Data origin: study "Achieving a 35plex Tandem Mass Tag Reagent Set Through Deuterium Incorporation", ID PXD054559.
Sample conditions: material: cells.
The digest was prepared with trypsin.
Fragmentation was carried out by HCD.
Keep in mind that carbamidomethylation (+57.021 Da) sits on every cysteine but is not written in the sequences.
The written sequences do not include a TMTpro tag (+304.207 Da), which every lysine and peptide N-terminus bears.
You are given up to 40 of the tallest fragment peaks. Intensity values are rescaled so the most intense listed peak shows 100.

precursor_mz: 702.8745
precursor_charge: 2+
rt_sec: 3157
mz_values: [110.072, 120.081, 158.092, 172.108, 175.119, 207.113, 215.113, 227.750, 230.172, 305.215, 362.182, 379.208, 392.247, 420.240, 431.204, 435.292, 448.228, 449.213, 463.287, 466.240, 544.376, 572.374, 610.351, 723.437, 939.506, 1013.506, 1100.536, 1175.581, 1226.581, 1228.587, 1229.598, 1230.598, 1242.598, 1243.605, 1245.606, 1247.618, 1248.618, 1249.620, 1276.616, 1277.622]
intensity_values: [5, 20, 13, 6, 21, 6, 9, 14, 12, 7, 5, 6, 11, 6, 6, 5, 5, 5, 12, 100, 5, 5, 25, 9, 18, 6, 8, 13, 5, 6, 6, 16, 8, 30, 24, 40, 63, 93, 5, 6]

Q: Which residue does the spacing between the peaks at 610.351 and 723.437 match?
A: The separation is 113.086, consistent with leucine or isoleucine (L/I) at residue mass 113.084.

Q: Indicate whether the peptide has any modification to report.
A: No modifications to list.

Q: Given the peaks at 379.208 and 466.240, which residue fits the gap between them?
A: Measured gap 87.032 versus residue mass 87.032: a match to serine (S).

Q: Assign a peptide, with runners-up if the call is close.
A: SAFLTDSFGR
How sure: 0.99

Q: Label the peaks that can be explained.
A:
466.240 y4
610.351 b3
175.119 y1
120.081 imm(F)
939.506 b6
158.092 y1-17
463.287 b2
392.247 b1
723.437 b4
215.113 y2-17
305.215 intact tag
379.208 y3
1013.506 y9
449.213 y4-17
435.292 a2
448.228 y4-18
362.182 y3-17

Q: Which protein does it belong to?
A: Molybdenum cofactor biosynthesis protein 1 (MOCS1, Q9NZB8), residues 58 to 67.

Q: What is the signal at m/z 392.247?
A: What appears at m/z 392.247 is b1, namely the first residue (S), charge 1+.

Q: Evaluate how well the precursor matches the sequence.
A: The expected m/z is 702.8758, making the error -1.8 ppm.

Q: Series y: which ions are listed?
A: y1, y3, y4 and y9.